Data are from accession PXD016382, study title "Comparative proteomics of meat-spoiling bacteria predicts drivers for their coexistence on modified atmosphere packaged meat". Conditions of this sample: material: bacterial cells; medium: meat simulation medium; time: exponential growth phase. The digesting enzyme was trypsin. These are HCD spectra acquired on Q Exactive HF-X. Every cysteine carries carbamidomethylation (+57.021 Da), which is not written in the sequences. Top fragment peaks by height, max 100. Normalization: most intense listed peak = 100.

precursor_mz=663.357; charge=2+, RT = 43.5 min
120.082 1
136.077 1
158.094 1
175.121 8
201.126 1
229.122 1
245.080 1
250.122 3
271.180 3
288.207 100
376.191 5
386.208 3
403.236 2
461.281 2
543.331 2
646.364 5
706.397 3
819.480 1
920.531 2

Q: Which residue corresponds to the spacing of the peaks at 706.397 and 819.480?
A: The observed gap, 113.083, agrees with the residue mass of leucine or isoleucine (L/I), 113.084.

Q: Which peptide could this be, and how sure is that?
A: NYQTIYPIASR
Confidence: almost certain, 99%

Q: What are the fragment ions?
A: y1 (175.12), y5 (543.33), y6 (706.40), y7 (819.48), y8 (920.53), y1-NH3 (158.09), a2 (250.12), immonium Y (136.08)